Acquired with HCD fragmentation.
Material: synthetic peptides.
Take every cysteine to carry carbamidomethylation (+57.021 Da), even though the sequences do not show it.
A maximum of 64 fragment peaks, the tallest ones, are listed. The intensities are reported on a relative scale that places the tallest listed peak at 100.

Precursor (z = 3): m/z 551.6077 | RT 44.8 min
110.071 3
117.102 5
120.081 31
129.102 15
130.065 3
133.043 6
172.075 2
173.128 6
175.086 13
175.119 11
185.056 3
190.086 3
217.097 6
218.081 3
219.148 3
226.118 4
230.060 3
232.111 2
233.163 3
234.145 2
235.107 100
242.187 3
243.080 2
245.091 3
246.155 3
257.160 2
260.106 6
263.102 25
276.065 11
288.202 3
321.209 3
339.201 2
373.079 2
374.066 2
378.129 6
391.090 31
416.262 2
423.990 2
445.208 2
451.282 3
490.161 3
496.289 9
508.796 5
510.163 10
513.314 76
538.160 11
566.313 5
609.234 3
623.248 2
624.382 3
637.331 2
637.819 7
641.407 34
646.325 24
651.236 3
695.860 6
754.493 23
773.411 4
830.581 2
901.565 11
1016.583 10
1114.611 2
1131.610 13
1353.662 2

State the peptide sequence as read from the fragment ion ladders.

The precursor m/z of 551.6077 at charge 3+ translates to a neutral mass of 1651.801 Da.

y ions in order from the C-terminus, measured from water plus a proton (19.018):
y1 175.119: +156.101 = R
y2 288.202: +113.083 = L/I
y3 416.262: +128.060 = Q
y4 513.314: +97.052 = P
y5 641.407: +128.093 = K
y6 754.493: +113.086 = L/I
y7 901.565: +147.072 = F
y8 1016.583: +115.018 = D
y9 1131.610: +115.027 = D
From the last y ion to the whole peptide (MH+): 521.20 = an open gap

These steps get as far as [521.20]DDFLKPQLR, leaving the gaps open. Read L as L or I.

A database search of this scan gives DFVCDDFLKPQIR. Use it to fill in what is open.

- DFVC[Carbamidomethyl]: calculated 521.194, observed 521.20
The whole peptide comes to 1651.803 Da, against 1651.801 measured.

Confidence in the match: 99%
Labelled peaks:
m/z 175.119: y1 +R
m/z 288.202: y2 +I
m/z 416.262: y3 +Q
m/z 513.314: y4 +P
m/z 257.160: y4(2+)
m/z 641.407: y5 +K
m/z 321.209: y5(2+)
m/z 754.493: y6 +L
m/z 901.565: y7 +F
m/z 451.282: y7(2+)
m/z 1016.583: y8 +D
m/z 508.796: y8(2+)
m/z 1131.610: y9 +D
m/z 566.313: y9(2+)
m/z 646.325: y10(2+) +C
m/z 695.860: y11(2+) +V
m/z 263.102: b2 +DF
m/z 496.289: y4-NH3
m/z 624.382: y5-NH3
m/z 637.819: y10-NH3(2+)
m/z 245.091: b2-H2O
m/z 235.107: a2
m/z 226.118: int(PQ)
m/z 232.111: int(VC-CO)
m/z 242.187: int(LK)
m/z 260.106: int(VC)
m/z 276.065: int(CD)
m/z 339.201: int(PQI)
m/z 378.129: int(DDF)
m/z 391.090: int(CDD)
m/z 490.161: int(VCDD)
m/z 538.160: int(CDDF)
m/z 120.081: immonium F
m/z 133.043: immonium C(cam)